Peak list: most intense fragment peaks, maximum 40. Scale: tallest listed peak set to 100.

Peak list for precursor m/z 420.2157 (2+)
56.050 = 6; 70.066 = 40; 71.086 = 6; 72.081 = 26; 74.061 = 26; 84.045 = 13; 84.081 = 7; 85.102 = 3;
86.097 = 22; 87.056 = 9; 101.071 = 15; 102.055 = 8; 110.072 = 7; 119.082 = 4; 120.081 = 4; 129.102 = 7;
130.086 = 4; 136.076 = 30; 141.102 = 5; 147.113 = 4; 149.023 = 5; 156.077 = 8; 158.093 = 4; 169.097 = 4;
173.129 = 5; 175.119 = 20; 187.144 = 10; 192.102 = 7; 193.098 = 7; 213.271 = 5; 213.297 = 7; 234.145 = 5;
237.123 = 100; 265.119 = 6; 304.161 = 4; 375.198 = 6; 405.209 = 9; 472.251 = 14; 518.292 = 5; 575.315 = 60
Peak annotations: 175.119 y1+, 304.161 y2+, 405.209 y3+, 518.292 y4+, 575.315 y5+, 265.119 b2+, 158.093 y1-NH3+, 74.061 a1+, 237.123 a2+, 84.045 imm(E-H2O), 86.097 imm(L/I), 102.055 imm(E), 136.076 imm(Y)
Peptide call: TYGLTER
Confidence: very high
Mods: none; Elemental formula: C36H58N10O13; Precursor mass error: -1.9 ppm; Matched intensity: 57%; Bond coverage: 5 of 6; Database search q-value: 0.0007; From protein: Small ribosomal subunit protein uS4 (rpsD, A0A3F3HEL2); Protein positions: 60-66; Residues the ladder does not order: T1-Y2

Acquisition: In terms of species, the sample is from Fructobacillus tropaeoli. Sample conditions: strain: CRL 2034; material: cell-free extract; medium: MRSf; time: 24 h growth; extract: size-exclusion chromatography selenium peak fraction, trypsin digest. enzyme=trypsin. How were the spectra acquired? On Q Exactive HF, using HCD.